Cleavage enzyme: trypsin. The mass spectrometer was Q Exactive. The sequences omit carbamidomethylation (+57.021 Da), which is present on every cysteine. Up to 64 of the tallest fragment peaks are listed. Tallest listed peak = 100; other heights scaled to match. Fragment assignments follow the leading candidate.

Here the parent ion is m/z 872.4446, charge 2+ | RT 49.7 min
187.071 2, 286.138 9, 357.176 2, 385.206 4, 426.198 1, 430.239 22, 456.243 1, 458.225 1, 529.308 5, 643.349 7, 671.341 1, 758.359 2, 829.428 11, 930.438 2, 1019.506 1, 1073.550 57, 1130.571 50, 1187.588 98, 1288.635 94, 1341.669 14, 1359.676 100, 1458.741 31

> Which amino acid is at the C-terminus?
R = arginine.

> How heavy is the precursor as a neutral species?
1742.875 Da [(m/z − 1.00728) × 2].

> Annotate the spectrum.
430.239: y4
529.308: y5 +V
643.349: y6 +N
829.428: y7 +W
1073.550: y9 +PF
1130.571: y10 +G
1187.588: y11 +G
1288.635: y12 +T
1359.676: y13 +A
1458.741: y14 +V
187.071: b2 +DA
286.138: b3 +V
385.206: b4 +V
456.243: b5 +A
1341.669: y13-H2O

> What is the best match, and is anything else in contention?
- DAVVATGGPFWNVPTGR, probability 0.99

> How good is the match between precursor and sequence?
Theoretical m/z = 872.4443, thus error = +0.4 ppm.

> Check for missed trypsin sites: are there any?
Missed sites: 0.

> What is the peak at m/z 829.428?
Peak at m/z 829.428, assigned y7: the last 7 residues (WNVPTGR), charge 1+.

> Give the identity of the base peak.
For m/z 1359.676, the assignment is y13: the last 13 residues (ATGGPFWNVPTGR), charge 1+.